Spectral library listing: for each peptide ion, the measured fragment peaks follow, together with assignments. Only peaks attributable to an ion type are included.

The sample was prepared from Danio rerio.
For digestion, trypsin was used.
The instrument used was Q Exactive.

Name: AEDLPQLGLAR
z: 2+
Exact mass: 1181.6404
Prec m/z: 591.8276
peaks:
'84.045','18.2' (immonium E-H2O)
'86.097','98.2' (immonium L/I)
'88.040','5.0' (immonium D)
'101.071','12.7' (immonium Q)
'102.055','16.6' (immonium E)
'143.118','7.7' (LG-CO internal)
'171.113','4.3' (LG internal)
'173.092','33.0' (a2)
'175.119','14.3' (y1)
'201.087','44.4' (b2)
'201.123','23.9' (DL-CO internal)
'226.118','16.0' (PQ internal)
'229.118','7.3' (DL internal)
'245.076','12.8' (ED internal)
'246.155','3.7' (y2)
'316.113','84.3' (b3)
'377.732','11.1' (y7++)
'416.261','12.6' (y4)
'529.345','12.3' (y5)
'657.404','8.3' (y6)
'737.429','4.4' (y7-NH3)
'754.455','100.0' (y7)
'982.565','12.2' (y9)
$$$$
Est. probability: 0.99

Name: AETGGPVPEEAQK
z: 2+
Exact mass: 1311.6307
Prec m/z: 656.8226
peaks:
'101.071','14.0' (immonium Q)
'102.055','19.8' (immonium E)
'127.086','3.5' (GP-CO internal)
'129.102','26.1' (y1-H2O)
'130.086','8.9' (y1-NH3)
'131.081','5.0' (TG-CO internal)
'147.112','12.1' (y1)
'155.081','15.3' (GP internal)
'159.076','4.6' (TG internal)
'169.134','18.7' (PV-CO internal)
'173.092','36.1' (a2)
'197.129','11.8' (PV internal)
'201.087','40.0' (b2)
'212.103','9.0' (GGP internal)
'216.097','11.4' (TGG internal)
'227.102','5.8' (PE internal)
'254.150','3.6' (GPV internal)
'257.161','4.0' (y2-H2O)
'275.170','3.6' (y2)
'302.135','4.1' (b3)
'346.207','5.3' (y3)
'356.144','9.3' (PEE internal)
'427.179','5.4' (PEEA internal)
'449.235','3.9' (y8++)
'475.246','5.7' (y4)
'555.238','5.6' (PEEAQ internal)
'701.344','100.0' (y6)
'783.378','3.5' (y7-NH3)
'800.417','3.7' (y7)
'897.464','14.5' (y8)
'954.483','12.9' (y9)
'1011.507','5.8' (y10)
'1112.540','11.2' (y11)
$$$$
Est. probability: 0.99